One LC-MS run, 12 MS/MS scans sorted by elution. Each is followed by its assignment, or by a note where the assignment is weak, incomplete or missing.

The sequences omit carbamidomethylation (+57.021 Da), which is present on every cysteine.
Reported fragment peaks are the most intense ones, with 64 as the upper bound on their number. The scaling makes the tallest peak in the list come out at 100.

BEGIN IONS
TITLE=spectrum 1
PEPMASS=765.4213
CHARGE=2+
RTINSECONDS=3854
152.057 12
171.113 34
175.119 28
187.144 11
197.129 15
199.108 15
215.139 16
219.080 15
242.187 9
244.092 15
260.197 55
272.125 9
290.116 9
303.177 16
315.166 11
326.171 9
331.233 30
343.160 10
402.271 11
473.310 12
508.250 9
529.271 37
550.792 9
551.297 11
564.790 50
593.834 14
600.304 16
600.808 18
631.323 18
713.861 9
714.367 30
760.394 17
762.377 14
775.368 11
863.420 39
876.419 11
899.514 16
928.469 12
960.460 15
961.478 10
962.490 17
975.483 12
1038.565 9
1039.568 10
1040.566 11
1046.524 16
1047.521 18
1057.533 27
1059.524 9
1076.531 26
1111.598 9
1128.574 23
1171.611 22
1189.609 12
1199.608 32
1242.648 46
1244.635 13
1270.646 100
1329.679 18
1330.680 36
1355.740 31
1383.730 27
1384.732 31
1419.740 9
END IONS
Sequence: no confident match
Some peaks fit a peptide that may have been co-isolated: TPPSVASIATQGDGAR, 2+, precursor 764.39. Ions: y1 175.12, b2 199.11, y3 303.18, y8 775.37, y10 975.48, y11 1046.52, y14 1329.68

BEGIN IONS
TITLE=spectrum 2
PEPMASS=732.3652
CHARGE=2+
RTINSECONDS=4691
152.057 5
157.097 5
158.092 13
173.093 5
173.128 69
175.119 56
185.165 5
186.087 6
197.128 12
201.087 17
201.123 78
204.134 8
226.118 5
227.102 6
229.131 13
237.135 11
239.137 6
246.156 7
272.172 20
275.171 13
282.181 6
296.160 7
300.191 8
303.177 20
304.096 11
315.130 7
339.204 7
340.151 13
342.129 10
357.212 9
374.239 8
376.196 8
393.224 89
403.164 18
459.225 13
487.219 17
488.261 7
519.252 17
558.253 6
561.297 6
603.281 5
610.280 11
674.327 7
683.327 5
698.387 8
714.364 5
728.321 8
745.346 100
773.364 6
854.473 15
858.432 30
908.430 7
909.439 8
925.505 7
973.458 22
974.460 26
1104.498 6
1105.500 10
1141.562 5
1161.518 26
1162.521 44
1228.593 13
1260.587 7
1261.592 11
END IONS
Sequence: LSGRSVDDM(+15.99)IAGAR
P(correct): 0.20
Next best: PERQRMEGSFAR 0.10
The evidence is split between these peptides.
Peak identities for the first candidate:
201.12	b2
173.13	a2
175.12	y1
303.18	y3
229.13	y2-NH3
158.09	y1-NH3
246.16	y2
Likely co-fragmented peptide: SLVGMDIPESEQR, 2+, precursor 730.86. Ions: b3 300.19, b4 357.21, y4 519.25, b6 603.28, y6 745.35, y7 858.43, y8 973.46, y9 1104.50, y10 1161.52, y11 1260.59

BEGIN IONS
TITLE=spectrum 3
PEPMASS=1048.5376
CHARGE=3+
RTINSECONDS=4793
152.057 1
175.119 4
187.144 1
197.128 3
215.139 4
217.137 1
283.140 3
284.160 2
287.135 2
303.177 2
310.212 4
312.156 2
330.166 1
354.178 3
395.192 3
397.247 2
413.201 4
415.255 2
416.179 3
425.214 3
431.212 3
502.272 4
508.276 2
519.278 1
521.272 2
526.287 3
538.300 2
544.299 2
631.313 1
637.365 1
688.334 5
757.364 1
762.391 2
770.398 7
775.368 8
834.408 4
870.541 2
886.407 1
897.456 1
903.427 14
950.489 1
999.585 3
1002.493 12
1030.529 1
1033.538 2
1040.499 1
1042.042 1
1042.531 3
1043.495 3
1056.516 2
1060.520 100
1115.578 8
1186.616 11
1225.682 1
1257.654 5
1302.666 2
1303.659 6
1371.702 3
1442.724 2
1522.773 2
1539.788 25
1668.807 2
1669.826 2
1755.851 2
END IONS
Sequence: no reliable match

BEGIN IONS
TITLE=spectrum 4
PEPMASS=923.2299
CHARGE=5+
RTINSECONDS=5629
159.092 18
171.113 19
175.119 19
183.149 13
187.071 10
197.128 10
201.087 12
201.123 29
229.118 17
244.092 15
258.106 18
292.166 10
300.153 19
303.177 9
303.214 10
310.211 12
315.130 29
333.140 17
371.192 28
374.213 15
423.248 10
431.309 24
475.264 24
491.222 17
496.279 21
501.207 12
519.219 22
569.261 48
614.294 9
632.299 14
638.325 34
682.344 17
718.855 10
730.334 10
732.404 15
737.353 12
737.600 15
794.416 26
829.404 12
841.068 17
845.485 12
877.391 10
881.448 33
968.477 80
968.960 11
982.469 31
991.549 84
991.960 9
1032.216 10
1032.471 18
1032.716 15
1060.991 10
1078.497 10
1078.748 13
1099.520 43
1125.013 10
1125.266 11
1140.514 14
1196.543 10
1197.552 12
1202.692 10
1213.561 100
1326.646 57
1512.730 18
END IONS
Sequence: not identified
Some peaks fit a peptide that may have been co-isolated: SSSAWLNMSSGVYTAQR, 2+, precursor 922.93. Ions: y1 175.12, y2 303.18, b4 333.14, y3 374.21, y4 475.26, b5 519.22, y5 638.33, y7 794.42, b8 877.39, y8 881.45, y9 968.48, y10 1099.52, y11 1213.56, y12 1326.65, y13 1512.73

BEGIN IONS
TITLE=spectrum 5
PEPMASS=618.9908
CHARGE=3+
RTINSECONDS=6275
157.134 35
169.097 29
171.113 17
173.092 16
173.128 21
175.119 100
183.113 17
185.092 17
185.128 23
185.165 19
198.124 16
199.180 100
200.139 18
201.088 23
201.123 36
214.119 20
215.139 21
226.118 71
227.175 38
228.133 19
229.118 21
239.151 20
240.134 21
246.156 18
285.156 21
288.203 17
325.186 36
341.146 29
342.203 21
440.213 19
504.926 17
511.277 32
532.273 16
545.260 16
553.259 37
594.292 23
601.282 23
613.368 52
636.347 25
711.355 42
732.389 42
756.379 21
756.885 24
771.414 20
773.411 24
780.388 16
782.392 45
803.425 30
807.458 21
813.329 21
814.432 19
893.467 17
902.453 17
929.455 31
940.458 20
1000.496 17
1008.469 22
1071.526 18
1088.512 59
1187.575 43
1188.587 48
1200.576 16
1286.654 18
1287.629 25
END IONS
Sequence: unidentified
Some peaks fit a peptide that may have been co-isolated: KEDLDPIEIASIDEIR, 3+, precursor 619.33. Ions: y1 175.12, y2 288.20, y4 532.27, b5 601.28, y6 732.39, y7 803.43, b8 940.46

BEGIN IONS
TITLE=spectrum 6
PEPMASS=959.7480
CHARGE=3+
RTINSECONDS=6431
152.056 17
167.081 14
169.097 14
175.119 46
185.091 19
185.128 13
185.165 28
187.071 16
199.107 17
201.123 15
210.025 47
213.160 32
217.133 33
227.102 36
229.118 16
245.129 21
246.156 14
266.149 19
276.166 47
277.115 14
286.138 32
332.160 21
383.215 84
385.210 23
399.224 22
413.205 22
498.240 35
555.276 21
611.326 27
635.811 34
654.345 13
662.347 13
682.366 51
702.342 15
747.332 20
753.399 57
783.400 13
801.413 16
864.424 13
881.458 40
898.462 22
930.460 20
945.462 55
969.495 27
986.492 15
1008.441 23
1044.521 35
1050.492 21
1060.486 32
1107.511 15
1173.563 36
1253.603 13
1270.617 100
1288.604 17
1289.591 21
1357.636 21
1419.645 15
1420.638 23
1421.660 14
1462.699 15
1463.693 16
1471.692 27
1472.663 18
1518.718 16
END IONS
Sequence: unassigned

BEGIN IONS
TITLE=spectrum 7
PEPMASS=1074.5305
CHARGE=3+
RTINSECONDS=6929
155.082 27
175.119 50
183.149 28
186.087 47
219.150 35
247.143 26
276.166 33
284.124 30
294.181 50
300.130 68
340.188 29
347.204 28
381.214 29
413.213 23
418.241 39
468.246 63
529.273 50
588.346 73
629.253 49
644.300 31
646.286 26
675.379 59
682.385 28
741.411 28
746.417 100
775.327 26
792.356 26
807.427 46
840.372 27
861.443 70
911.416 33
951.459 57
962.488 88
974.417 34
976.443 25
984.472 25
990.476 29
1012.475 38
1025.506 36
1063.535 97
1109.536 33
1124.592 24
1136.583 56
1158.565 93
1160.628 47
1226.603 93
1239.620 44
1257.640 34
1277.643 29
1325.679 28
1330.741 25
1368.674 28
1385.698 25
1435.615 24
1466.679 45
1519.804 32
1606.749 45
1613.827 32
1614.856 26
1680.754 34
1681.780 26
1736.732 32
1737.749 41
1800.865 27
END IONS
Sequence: no confident match

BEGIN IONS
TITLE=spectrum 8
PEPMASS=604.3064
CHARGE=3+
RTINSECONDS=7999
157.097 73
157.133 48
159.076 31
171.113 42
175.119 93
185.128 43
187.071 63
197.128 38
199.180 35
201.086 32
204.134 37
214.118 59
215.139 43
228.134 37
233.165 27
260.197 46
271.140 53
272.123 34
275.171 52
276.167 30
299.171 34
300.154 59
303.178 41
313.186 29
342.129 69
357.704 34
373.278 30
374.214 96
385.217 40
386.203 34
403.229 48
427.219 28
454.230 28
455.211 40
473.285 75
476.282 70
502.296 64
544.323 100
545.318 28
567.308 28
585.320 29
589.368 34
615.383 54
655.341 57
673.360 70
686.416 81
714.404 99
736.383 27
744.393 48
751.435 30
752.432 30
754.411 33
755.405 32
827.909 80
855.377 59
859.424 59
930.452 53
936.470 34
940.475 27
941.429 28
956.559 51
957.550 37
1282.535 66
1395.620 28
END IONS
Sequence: no peptide assigned
Some peaks fit a peptide that may have been co-isolated: AAVQEGVVVGGGVALVQAGK, 3+, precursor 603.68. Ions: y2 204.13, y3 275.17, y4 403.23, y5 502.30, y6 615.38, b7 655.34, y7 686.42, b8 754.41, y11 956.56

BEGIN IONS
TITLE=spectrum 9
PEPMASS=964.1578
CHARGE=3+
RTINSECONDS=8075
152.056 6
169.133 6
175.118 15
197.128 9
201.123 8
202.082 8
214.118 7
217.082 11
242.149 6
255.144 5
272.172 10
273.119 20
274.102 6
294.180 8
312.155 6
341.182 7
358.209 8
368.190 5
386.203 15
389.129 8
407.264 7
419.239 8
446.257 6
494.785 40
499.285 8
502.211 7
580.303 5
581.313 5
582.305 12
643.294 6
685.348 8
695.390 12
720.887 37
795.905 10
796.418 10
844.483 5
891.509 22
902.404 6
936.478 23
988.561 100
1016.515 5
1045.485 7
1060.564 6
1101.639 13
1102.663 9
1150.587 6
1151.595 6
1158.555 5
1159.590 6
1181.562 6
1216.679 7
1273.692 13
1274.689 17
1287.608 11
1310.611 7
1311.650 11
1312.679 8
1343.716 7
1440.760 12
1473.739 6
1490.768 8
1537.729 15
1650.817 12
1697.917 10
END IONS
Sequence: unknown
Some peaks fit a peptide that may have been co-isolated: SGGAILGESSDALELSEGDLPPVIYFPR, 3+, precursor 963.82. Ions: y1 175.12, b3 202.08, y2 272.17, b4 273.12, b5 386.20, y3 419.24, b6 499.29, y4 582.31, b8 685.35, y5 695.39, y7 891.51, y8 988.56, b12 1045.49, y9 1101.64, y10 1216.68, y11 1273.69, b14 1287.61

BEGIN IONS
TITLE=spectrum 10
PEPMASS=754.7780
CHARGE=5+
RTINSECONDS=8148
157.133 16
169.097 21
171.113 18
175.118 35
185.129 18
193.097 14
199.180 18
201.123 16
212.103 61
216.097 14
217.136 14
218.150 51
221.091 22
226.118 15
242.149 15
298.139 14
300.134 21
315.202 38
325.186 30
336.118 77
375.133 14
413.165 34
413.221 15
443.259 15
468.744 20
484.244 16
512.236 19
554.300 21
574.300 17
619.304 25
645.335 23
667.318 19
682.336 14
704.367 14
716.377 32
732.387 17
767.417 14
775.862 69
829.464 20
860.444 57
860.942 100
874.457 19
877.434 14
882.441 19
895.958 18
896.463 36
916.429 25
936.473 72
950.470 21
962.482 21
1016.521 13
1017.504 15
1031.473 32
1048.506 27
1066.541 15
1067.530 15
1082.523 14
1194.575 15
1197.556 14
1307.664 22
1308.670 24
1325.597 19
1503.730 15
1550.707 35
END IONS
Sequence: unknown

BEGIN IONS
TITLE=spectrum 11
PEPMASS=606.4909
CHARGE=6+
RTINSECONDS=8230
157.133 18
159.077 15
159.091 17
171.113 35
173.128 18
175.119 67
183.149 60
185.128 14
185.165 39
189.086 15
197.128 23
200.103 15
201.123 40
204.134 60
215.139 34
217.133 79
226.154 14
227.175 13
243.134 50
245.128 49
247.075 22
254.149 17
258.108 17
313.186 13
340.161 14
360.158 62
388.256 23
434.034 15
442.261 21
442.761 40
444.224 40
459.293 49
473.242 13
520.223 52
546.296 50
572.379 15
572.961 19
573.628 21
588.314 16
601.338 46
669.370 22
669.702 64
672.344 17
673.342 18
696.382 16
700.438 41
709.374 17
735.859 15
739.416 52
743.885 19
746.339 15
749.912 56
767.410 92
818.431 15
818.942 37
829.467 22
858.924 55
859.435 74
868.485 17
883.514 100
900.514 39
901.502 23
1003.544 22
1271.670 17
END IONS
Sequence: no reliable match

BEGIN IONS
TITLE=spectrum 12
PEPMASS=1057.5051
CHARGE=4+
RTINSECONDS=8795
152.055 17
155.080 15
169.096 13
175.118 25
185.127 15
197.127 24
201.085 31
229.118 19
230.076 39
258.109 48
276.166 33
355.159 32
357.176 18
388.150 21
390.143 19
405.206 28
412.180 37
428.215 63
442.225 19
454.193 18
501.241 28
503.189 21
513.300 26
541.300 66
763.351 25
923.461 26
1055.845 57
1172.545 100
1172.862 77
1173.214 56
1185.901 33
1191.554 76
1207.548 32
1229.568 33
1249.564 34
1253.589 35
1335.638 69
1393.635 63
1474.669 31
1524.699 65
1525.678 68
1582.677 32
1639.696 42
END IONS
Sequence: GAEVALIGPAADLTYDYYHAGTDRQALADMIAEGVSDETR via the M+1 peak
P(correct): 0.90
Formula: C182H281N49O65S | Bonds covered: 14 of 39
Peak identities:
1172.55	y32+++
1191.55	y33+++
541.30	b6
1524.70	y27++
428.22	b5
1393.64	y13
258.11	b3
1253.59	y23++
276.17	y2
355.16	PAAD internal
1207.55	y11
201.09	AE internal
405.21	y3
501.24	TDRQ internal
175.12	y1
763.35	y7
229.12	EV internal
357.18	b4
155.08	GP internal
185.13	AL internal
169.10	PA internal

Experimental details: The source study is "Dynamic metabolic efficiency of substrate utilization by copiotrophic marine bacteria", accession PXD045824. The study covers Alteromonas macleodii and Ruegeria pomeroyi DSS-3. Experimental condition: strain: DSS-3; material: cells; medium: glucose + acetate. Cleaved with trypsin. These spectra were measured on Orbitrap Fusion.